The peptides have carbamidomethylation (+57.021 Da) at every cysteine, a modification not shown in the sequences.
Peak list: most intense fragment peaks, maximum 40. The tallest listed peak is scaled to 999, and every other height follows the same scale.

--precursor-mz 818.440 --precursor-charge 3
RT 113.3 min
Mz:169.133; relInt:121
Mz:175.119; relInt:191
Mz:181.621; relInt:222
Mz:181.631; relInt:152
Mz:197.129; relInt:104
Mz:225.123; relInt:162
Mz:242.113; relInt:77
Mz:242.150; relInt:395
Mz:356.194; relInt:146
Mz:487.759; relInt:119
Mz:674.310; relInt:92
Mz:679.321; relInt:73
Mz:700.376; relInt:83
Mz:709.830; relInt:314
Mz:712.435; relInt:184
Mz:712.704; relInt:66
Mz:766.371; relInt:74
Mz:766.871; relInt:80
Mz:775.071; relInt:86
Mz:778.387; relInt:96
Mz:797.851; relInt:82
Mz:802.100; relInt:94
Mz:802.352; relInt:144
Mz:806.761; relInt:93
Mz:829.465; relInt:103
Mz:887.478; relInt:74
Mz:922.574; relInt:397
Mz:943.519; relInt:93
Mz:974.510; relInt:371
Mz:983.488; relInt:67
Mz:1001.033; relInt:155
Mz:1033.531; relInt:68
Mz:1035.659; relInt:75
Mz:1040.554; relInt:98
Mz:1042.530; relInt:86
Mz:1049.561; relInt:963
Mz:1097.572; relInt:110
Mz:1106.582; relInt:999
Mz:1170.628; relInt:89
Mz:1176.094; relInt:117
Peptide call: LQNPDLDSEALLALPLPQLVQK plus a calcium ion in place of two protons (+37.947 Da), site not determined
Match probability: 40%
Neutral mass: 2452.298 Da
Annotation:
Mz:169.133; relInt:121; ion:none
Mz:175.119; relInt:191; ion:none
Mz:181.621; relInt:222; ion:none
Mz:181.631; relInt:152; ion:none
Mz:197.129; relInt:104; ion:none
Mz:225.123; relInt:162; ion:b2-NH3+
Mz:242.113; relInt:77; ion:none
Mz:242.150; relInt:395; ion:b2+
Mz:356.194; relInt:146; ion:b3+
Mz:487.759; relInt:119; ion:none
Mz:674.310; relInt:92; ion:none
Mz:679.321; relInt:73; ion:none
Mz:700.376; relInt:83; ion:none
Mz:709.830; relInt:314; ion:none
Mz:712.435; relInt:184; ion:y6+
Mz:712.704; relInt:66; ion:none
Mz:766.371; relInt:74; ion:none
Mz:766.871; relInt:80; ion:none
Mz:775.071; relInt:86; ion:none
Mz:778.387; relInt:96; ion:none
Mz:797.851; relInt:82; ion:none
Mz:802.100; relInt:94; ion:none
Mz:802.352; relInt:144; ion:none
Mz:806.761; relInt:93; ion:none
Mz:829.465; relInt:103; ion:y15++
Mz:887.478; relInt:74; ion:none
Mz:922.574; relInt:397; ion:y8+
Mz:943.519; relInt:93; ion:y17++
Mz:974.510; relInt:371; ion:none
Mz:983.488; relInt:67; ion:none
Mz:1001.033; relInt:155; ion:y18++
Mz:1033.531; relInt:68; ion:none
Mz:1035.659; relInt:75; ion:y9+
Mz:1040.554; relInt:98; ion:y19-H2O++
Mz:1042.530; relInt:86; ion:none
Mz:1049.561; relInt:963; ion:y19++
Mz:1097.572; relInt:110; ion:y20-H2O++
Mz:1106.582; relInt:999; ion:y20++
Mz:1170.628; relInt:89; ion:none
Mz:1176.094; relInt:117; ion:none

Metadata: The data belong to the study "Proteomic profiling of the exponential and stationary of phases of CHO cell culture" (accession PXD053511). This one is from Cricetulus griseus. Recorded for this sample: strain: CHO-K1GS (non-antibody producing); material: cell pellet; medium: CD FortiCHO with 4 mM L-glutamine; treatment: cycloheximide before harvest; dose: 100 µg/ml for 5 min; time: 96 h (exponential phase). Proteins were cut into peptides with trypsin. The instrument in this experiment was Orbitrap Eclipse; ions were fragmented by HCD.